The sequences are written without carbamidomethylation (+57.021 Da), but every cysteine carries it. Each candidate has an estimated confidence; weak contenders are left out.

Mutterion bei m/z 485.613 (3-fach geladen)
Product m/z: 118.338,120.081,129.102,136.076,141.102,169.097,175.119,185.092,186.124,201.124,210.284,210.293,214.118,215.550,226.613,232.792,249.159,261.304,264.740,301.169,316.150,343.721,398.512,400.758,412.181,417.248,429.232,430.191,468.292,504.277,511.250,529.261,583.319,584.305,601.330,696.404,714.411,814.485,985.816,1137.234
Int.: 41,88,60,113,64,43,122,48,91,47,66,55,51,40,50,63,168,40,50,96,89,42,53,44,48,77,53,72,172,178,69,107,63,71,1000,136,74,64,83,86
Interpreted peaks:
ion	m/z
y5	601.330
y4	504.277
y6-H2O	696.404
y1	175.119
b5	529.261
y5++	301.169
a2	186.124
int. VDT	316.150
y3	417.248
y6	714.411
b4	430.191
y5-NH3	584.305
b5-H2O	511.250
y5-H2O	583.319
int. DTVL	429.232
b2	214.118
int. PS	185.092
b4-H2O	412.181
int. TV	201.124
Shortlist: {"NVDTVLVLPSIER": 0.99}
Explained intensity: 63%; Neutral mass: 1453.817 Da

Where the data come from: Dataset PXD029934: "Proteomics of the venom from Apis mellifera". Taxon: Apis mellifera. Sample details: material: crude venom. For digestion, trypsin was used. Instrument of acquisition: Q Exactive HF-X.